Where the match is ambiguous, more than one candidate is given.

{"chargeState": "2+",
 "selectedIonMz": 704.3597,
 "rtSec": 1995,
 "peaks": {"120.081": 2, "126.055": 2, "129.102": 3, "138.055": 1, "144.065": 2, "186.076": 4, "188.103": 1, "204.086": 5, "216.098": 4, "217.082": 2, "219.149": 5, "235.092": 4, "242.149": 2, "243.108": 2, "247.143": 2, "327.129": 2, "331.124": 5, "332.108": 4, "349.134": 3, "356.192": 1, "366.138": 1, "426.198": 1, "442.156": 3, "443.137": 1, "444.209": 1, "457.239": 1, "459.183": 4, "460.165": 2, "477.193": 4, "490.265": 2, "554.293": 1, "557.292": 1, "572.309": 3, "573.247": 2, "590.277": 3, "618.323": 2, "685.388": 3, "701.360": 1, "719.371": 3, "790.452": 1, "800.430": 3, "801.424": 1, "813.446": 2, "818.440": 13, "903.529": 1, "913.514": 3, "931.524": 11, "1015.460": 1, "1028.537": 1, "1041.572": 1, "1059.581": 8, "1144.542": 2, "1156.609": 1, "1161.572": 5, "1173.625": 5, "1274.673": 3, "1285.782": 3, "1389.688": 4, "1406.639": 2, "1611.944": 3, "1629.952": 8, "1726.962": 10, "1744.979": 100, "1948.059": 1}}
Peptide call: FVKDQTVIQNTD (confidence 0.99)
Elemental formula: C61H98N16O22
Theoretical neutral mass: 1406.7042 Da
Mass error: +0.5 ppm
Share of listed intensity explained: 38%
Protein match: Serotransferrin (TF, Q29443)
Stretches of unproven order: F1-V2, K3-D4
Ion assignments:
120.081 → imm(F)
217.082 → y2-H2O+
219.149 → a2+
235.092 → y2+
247.143 → b2+
331.124 → y3-H2O+
332.108 → y3-NH3+
349.134 → y3+
356.192 → IQN internal
444.209 → DQTV internal
457.239 → IQNT internal
459.183 → y4-H2O+
460.165 → y4-NH3+
477.193 → y4+
490.265 → b4+
573.247 → y5-NH3+
590.277 → y5+
618.323 → b5+
701.360 → b6-H2O+
719.371 → b6+
800.430 → b7-H2O+
818.440 → b7+
903.529 → a8+
913.514 → b8-H2O+
931.524 → b8+
1015.460 → y9-H2O+
1041.572 → b9-H2O+
1059.581 → b9+
1144.542 → y10-NH3+
1156.609 → b10-NH3+
1161.572 → y10+
1173.625 → b10+
1274.673 → b11+

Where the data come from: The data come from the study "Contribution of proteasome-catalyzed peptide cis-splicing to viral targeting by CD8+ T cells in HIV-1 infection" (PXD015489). The sample originates from Homo sapiens. Recorded for this sample: strain: C8166; material: T cell line cells; treatment: uninfected; extract: HLA class I-bound peptides (W6/32 immunoprecipitation). The peptides went into the measurement without being digested by a protease. The mass spectrometer was Orbitrap Fusion Lumos.